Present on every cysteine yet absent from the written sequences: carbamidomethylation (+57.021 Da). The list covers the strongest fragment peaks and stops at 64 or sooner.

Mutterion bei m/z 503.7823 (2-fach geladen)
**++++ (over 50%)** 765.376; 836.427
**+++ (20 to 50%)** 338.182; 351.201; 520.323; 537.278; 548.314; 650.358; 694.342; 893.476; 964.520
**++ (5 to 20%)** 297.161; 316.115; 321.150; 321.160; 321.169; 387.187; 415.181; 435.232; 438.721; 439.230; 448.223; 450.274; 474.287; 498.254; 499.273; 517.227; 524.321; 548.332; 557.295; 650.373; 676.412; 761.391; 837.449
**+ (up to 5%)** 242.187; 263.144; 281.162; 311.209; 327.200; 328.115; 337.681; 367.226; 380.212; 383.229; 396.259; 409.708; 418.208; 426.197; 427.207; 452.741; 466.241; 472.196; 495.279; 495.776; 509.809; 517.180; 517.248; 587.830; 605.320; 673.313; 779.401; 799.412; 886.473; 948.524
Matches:
* LKAEDVFGK	very likely, 95%
PTMs: none
Chemical formula: C46H75N11O14
Theoretical neutral mass: 1005.5495 Da
Error: +0.5 ppm
Share of listed intensity explained: 33%
Bond coverage: 5 of 8
Protein: Conserved hypothetical cytosolic protein (CCNA_03401, A0A0H3CET9)
Location: 218-226
Residues the ladder does not order: E4-D5, F7-K9
Assigned peaks: y3 +FGK at 351.201 | y4 +V at 450.274 | y6 +ED at 694.342 | y7 +A at 765.376 | y8 +K at 893.476 | b2 +LK at 242.187 | b5 +AED at 557.295 | int AED at 316.115 | int AEDV at 415.181

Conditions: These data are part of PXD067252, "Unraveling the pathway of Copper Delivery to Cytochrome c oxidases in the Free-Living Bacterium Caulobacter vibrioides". The sample material stems from Caulobacter vibrioides NA1000. Experimental condition: strain: NA1000; material: whole cells. Proteins were subjected to digestion with trypsin. Acquisition was done on timsTOF Pro.